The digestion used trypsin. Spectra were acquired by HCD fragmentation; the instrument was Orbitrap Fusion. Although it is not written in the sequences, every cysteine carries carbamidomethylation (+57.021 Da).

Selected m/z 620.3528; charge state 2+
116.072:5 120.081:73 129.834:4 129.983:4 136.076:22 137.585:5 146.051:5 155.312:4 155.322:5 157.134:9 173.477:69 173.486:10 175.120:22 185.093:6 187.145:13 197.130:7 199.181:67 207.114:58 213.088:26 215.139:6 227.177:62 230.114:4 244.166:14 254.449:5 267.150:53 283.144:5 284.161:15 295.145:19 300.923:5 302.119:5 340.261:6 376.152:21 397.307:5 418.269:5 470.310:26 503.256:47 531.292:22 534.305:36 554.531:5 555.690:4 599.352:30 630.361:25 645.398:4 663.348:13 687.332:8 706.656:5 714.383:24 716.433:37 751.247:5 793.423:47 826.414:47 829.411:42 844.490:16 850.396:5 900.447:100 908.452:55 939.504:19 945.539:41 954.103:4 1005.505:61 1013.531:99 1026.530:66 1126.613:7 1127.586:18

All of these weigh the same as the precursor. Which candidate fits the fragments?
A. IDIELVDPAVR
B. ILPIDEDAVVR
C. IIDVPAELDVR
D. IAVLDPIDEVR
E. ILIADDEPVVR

Result: E, ILIADDEPVVR.

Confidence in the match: 99%
Fragment ions: 175.12 [y1] | 470.31 [y4] | 599.35 [y5] | 714.38 [y6] | 829.41 [y7] | 900.45 [y8] | 1013.53 [y9] | 1126.61 [y10] | 227.18 [b2] | 340.26 [b3] | 199.18 [a2]
Probable co-eluting peptide: ITSLYEPYVR/2 at m/z 620.83, with 215.14 [b2] | 534.31 [y4] | 663.35 [y5] | 826.41 [y6] | 939.50 [y7] | 1026.53 [y8] | 1127.59 [y9]